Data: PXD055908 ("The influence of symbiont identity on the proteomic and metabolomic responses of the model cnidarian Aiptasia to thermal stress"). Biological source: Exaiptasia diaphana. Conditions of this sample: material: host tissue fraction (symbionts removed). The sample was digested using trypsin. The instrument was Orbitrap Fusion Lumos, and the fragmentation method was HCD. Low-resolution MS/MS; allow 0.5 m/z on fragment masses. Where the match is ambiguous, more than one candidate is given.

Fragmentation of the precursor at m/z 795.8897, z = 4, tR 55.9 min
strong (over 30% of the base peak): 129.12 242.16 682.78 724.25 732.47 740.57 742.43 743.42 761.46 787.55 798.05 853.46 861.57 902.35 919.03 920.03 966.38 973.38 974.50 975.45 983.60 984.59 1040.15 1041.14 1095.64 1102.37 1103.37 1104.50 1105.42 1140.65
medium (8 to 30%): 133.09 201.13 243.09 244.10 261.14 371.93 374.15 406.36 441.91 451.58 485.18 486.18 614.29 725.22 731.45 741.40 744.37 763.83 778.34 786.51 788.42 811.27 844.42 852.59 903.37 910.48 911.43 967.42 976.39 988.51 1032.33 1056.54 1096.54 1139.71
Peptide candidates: {"KQVEEQC[Carbamidomethyl]AELEDQLQEEQNKVNHLNK": 0.99}
Modified residues: carbamidomethylation on C7 | Elemental formula: C131H214N40O50S | Theoretical neutral mass: 3179.5153 Da | Intensity explained: 45% | Backbone bonds with an ion: 13 of 25 | Observed mass: 3179.530 Da | Order not fixed by the main ion series: K1-E4, Q13-Q18, N19-K20, V21-H23, N25-K26
Peak assignments: 129.12 b2++ or y1-H2O; 244.10 y2-NH3; 261.14 y2; 371.93 b6++; 374.15 y3; 451.58 b7++; 485.18 b4; 614.29 b5; 724.25 y6; 725.22 y6 isotope; 742.43 b6; 852.59 y7 or y14-H2O++; 861.57 y14++; 902.35 b7; 903.37 b7 isotope; 919.03 y15++; 966.38 y8; 967.42 y8 isotope; 973.38 b8; 983.60 y16++; 1040.15 y17++; 1102.37 b9; 1103.37 b9 isotope; 1104.50 y18++